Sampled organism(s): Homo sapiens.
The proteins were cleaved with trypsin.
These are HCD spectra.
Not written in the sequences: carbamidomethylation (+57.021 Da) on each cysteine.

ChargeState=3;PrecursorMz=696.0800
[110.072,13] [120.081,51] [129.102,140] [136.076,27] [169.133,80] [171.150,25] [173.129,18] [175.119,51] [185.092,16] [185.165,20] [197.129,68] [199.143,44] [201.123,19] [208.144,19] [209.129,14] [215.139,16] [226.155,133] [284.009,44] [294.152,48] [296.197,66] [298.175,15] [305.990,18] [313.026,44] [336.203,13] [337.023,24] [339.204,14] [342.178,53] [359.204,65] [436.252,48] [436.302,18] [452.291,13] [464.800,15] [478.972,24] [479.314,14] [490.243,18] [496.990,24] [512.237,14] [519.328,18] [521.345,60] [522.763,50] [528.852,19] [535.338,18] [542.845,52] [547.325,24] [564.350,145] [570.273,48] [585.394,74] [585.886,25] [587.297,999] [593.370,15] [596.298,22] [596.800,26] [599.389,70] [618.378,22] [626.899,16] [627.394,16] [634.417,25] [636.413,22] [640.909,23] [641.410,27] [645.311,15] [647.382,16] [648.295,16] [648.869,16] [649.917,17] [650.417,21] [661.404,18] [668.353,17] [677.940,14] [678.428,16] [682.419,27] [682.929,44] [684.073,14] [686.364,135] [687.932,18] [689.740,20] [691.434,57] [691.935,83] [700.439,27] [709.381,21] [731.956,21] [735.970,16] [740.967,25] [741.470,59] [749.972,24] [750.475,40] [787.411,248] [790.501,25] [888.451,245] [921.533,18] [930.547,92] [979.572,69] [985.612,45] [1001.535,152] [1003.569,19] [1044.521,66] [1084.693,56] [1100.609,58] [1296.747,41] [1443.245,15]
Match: KPPLQPKPVVLTTVPMPSR selected as M+1 [highly likely]
Mods: none
Formula: C96H165N25O24S
Calculated mass: 2084.2180 Da
Share of listed intensity explained: 74%
Species: Homo sapiens
Precursor neutral mass: 2085.218 Da (M+1 peak)
Assigned peaks: y1 = 175.119 | y3 = 359.204 | y4 = 490.243 | y5 = 587.297 | y5 2+ = 294.152 | y6 = 686.364 | y7 = 787.411 | y8 = 888.451 | y9 = 1001.535 | y10 = 1100.609 | y12 = 1296.747 | y12 2+ = 648.869 | y17 2+ = 930.547 | b2 = 226.155 | b5 = 564.350 | b6 = 661.404 | b9 = 985.612 | b10 = 1084.693 | b10 2+ = 542.845 | b11 2+ = 599.389 | b12 2+ = 649.917 | b13 2+ = 700.439 | b14 2+ = 749.972 | y3-NH3 = 342.178 | y5-NH3 = 570.273 | y6-H2O = 668.353 | y17-H2O 2+ = 921.533 | b2-H2O = 208.144 | b2-NH3 = 209.129 | b5-NH3 = 547.325 | b12-H2O 2+ = 640.909 | b12-NH3 2+ = 641.410 | b13-H2O 2+ = 691.434 | b14-H2O 2+ = 740.967 | precursor-H2O 3+ = 689.740 | int(PV-CO) = 169.133 | int(VV-CO) = 171.150 | int(TV-CO) = 173.129 | int(PS) = 185.092 | int(PV) = 197.129 | int(VV) = 199.143 | int(TV) = 201.123 | int(LT) = 215.139 | int(PVV) = 296.197 | int(TVP) = 298.175 | int(PLQ) = 339.204 | int(PPLQ) = 436.252 | int(PKPVV) = 521.345 | b12 2+ M+1 = 650.417 | b13-H2O 2+ M+1 = 691.935 | b14-H2O 2+ M+1 = 741.470 | b14 2+ M+1 = 750.475